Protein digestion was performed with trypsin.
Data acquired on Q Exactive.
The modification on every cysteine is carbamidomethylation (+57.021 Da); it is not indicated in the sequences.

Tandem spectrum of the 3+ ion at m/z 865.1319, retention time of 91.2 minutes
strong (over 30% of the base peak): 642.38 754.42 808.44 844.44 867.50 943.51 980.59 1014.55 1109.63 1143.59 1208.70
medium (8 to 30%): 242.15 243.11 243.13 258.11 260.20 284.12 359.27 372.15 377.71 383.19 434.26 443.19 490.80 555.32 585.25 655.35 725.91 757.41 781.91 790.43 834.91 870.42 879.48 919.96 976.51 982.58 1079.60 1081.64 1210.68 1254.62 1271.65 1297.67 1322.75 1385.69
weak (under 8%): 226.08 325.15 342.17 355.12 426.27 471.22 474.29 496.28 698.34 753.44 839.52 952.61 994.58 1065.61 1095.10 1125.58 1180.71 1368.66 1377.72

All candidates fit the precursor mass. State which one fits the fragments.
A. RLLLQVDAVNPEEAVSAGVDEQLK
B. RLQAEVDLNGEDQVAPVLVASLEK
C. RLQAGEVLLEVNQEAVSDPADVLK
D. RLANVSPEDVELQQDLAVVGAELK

C = RLQAGEVLLEVNQEAVSDPADVLK.

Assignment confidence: very high, 99%
Annotated peaks:
  242.15 LQ internal
  243.11 NQ internal
  243.13 LE internal
  258.11 QE internal
  260.20 y2
  284.12 DPA internal
  359.27 y3
  372.15 NQE internal
  377.71 b7²⁺
  383.19 PADV internal
  434.26 b8²⁺
  443.19 NQEA internal
  471.22 EVNQ internal
  474.29 y4
  490.80 b9²⁺
  496.28 PADVL internal
  555.32 b10²⁺
  642.38 y6
  655.35 b6
  725.91 b13²⁺
  754.42 b7
  757.41 y7
  781.91 b14-NH3²⁺
  790.43 b14²⁺
  844.44 y8
  867.50 b8
  943.51 y9
  976.51 b18²⁺
  980.59 b9
  1014.55 y10
  1081.64 a10
  1109.63 b10
  1125.58 y11-H2O
  1143.59 y11
  1180.71 a11
  1208.70 b11
  1254.62 y12-NH3
  1271.65 y12
  1322.75 b12
  1368.66 y13-NH3
  1385.69 y13